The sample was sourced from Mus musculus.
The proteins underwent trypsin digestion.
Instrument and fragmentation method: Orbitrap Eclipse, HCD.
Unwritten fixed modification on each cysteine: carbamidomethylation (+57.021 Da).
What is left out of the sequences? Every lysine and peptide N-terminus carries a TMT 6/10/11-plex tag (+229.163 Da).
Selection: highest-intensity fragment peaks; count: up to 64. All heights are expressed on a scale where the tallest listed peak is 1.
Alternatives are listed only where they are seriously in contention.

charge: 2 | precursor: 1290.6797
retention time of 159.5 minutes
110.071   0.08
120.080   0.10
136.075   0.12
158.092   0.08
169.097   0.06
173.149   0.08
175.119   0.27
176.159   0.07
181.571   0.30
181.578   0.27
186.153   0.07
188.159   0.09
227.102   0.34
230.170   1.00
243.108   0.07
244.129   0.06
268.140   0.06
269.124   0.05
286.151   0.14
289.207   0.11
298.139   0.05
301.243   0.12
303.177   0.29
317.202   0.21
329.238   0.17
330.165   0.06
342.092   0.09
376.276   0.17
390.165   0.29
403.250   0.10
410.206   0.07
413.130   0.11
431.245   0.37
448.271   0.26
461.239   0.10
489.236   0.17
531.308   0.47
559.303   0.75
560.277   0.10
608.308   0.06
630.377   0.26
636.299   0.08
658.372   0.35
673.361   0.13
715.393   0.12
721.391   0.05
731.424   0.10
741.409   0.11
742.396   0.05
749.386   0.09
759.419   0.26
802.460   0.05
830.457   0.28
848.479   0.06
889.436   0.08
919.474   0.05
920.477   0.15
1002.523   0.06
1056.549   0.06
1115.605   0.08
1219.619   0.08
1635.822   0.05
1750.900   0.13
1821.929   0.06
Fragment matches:
y1 +R 175.119
y2 +Q 303.177
y4 +GE 489.236
y5 +A 560.277
y6 +L 673.361
y8 +SE 889.436
y9 +I 1002.523
y10 +L 1115.605
y15 1750.900
y16 +A 1821.929
b1 +S 317.202
b2 +N 431.245
b3 +Q 559.303
b4 +V 658.372
b5 +T 759.419
b6 +A 830.457
b8 +PE 1056.549
b9 +Y 1219.619
y1-NH3 158.092
y2-NH3 286.151
y14-H2O 1635.822
b5-H2O 741.409
b5-NH3 742.396
a1 289.207
a2 403.250
a3 531.308
a4 630.377
a5 731.424
a6 802.460
int AP 169.097
int PE 227.102
int NQ 243.108
int APE 298.139
int ISE 330.165
int PEY 390.165
int YVF 410.206
int PEYVF 636.299
int PEYVFL 749.386
immonium F 120.080
immonium Y 136.075
cleaved tag 230.170
Plausible peptides:
- SNQVTAPEYVFLISELAGEQR (0.99)
Molecular formula: C112[13C]4H183N28[15N]O37 | Monoisotopic mass: 2579.3434 Da | Matched intensity: 74% | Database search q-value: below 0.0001 | Protein match: Protein strawberry notch homolog 1 (Sbno1, Q689Z5) | Protein's organism: Mus musculus | Observed mass: 2579.345 Da | Residues whose order the peaks leave open: P7-E8, V10-F11, S14-E15, G18-E19